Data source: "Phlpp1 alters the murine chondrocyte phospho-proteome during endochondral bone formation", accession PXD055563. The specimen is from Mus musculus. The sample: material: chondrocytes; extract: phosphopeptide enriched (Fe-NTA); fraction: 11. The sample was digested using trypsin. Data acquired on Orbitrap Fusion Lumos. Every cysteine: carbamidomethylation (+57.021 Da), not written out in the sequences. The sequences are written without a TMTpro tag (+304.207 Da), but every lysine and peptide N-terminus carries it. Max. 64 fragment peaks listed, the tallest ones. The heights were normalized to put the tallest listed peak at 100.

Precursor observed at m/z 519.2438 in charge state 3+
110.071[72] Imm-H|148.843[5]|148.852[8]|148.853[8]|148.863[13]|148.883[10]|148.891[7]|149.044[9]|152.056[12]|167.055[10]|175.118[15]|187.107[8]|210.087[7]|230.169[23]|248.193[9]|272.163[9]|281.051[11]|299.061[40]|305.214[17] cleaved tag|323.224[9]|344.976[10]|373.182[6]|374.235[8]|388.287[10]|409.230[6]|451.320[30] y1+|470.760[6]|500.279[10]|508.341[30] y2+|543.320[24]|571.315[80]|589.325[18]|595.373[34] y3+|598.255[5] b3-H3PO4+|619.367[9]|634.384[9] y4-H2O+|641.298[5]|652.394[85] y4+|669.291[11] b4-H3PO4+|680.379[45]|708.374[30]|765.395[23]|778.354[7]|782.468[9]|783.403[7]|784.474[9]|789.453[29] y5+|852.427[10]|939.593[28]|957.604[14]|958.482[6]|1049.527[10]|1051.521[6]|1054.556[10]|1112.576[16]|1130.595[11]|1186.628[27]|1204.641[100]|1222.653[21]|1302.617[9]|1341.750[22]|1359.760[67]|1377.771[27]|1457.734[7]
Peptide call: S[+79.9663]GS[+79.9663]AHGSGK [firm]
Formula: C46[13C]14H102N14[15N]4O25P2; Theoretical neutral mass: 1554.7090 Da; Precursor error: +0.4 ppm; Explained intensity: 26%; Cleavages seen: 5 of 8; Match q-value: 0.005; Protein match: Transformer-2 protein homolog beta (Tra2b, P62996); Protein positions: 20-28; Neutral mass: 1554.710 Da